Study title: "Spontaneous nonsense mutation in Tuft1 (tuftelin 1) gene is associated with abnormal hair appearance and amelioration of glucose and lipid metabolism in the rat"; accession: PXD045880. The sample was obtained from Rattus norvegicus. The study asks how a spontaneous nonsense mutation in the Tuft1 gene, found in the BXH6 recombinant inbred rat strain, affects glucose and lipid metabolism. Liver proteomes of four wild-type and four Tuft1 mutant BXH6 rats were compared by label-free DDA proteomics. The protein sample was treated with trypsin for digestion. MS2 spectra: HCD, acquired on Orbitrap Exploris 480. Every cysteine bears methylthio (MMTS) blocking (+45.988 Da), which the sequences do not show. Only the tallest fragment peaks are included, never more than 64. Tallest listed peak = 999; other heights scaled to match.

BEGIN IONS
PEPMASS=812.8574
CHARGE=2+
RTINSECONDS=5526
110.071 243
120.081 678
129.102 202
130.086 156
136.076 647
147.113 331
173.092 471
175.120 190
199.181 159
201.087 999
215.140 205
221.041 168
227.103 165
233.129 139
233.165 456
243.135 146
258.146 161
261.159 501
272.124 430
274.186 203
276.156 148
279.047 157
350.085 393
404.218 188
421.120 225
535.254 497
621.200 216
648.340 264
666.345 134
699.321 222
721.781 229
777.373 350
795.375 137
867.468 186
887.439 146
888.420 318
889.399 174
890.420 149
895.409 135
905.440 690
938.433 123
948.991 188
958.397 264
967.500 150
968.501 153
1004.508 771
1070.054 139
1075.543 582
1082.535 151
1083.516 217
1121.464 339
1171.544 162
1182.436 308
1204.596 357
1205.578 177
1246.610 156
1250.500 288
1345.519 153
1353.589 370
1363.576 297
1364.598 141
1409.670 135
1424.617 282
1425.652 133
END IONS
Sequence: AEACEAVQEIMQEK
ID confidence: high
Mods: only the fixed ones; Molecular formula: C65H109N17O25S3; Monoisotopic mass: 1623.6943 Da; Error: +3.7 ppm; Matched intensity: 52%; From protein: Trifunctional purine biosynthetic protein adenosine-3 (Gart, A6JLG8); Position in protein: 165-178; Observed mass: 1623.700 Da
Annotation: {"y1 +K": 147.11, "y2 +E": 276.16, "y3 +Q": 404.22, "y4 +M": 535.25, "y5 +I": 648.34, "y6 +E": 777.37, "y7 +Q": 905.44, "y8 +V": 1004.51, "y9 +A": 1075.54, "y10 +E": 1204.60, "y11 +C": 1353.59, "y12 +A": 1424.62, "b2 +AE": 201.09, "b3 +A": 272.12, "b4 +C": 421.12, "b6 +EA": 621.20, "y1-H2O": 129.10, "y1-NH3": 130.09, "y2-H2O": 258.15, "y7-H2O": 887.44, "y7-NH3": 888.42, "a2": 173.09, "int EI-CO": 215.14, "int AC": 221.04, "int EI": 243.14, "int CE": 279.05, "int EAC": 350.09}